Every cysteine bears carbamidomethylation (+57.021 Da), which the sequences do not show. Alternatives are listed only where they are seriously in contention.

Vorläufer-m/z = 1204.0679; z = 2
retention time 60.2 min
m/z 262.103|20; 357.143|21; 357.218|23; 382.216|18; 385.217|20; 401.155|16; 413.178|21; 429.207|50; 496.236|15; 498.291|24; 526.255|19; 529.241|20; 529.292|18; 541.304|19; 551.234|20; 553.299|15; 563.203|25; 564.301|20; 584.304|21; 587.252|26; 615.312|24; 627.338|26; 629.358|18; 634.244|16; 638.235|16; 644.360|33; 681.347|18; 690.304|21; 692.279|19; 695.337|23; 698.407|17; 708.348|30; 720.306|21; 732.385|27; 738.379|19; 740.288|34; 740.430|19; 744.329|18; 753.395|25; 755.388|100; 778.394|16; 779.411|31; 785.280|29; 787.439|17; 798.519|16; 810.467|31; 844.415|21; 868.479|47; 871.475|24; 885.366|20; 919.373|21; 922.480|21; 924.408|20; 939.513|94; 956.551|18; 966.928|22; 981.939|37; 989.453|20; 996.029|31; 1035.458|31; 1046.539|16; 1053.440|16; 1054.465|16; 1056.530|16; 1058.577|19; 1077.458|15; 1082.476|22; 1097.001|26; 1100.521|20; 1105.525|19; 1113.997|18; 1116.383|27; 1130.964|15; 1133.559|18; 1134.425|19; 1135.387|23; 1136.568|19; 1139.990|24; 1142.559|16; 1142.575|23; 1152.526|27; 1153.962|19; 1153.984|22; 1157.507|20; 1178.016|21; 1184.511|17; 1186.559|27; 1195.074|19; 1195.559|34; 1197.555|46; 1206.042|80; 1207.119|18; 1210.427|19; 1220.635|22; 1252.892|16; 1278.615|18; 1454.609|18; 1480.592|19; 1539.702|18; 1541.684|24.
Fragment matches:
- y5, 681.347
- y6 +P, 778.394
- y8 +CD, 1053.440
- b5, 498.291
- b6 +E, 627.338
- b7 +Q, 755.388
- b8 +L, 868.479
- b9 +A, 939.513
- y8-18, 1035.458
- y17-18^2, 981.939
- y19-17^2, 1082.476
- b7-17, 738.379
- b9-17, 922.480
- p-18^2, 1195.074
- p-17^2, 1195.559
ID: LLEAAEQLAQTGECDPEEIYK, 90%
Mods: only the fixed ones | Formula: C103H163N25O39S | Theoretical neutral mass: 2406.1261 Da | Mass error: -2.0 ppm | Explained intensity: 22% | Backbone bonds with an ion: 8 of 20 | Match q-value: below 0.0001 | From protein: Kalirin (KALRN, O60229) | Location: 597-617 | Organism: Homo sapiens | Measured neutral mass: 2406.121 Da | Order taken from the database: L1-A5, Q10-E13, C14-D15, E17-K21

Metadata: Sample organism: Homo sapiens. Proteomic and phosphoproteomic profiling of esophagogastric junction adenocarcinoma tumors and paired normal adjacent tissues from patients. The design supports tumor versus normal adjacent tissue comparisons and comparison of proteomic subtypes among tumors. Experimental condition: material: esophagogastric junction tissue. Enzyme: trypsin. Acquisition was done on autoflex.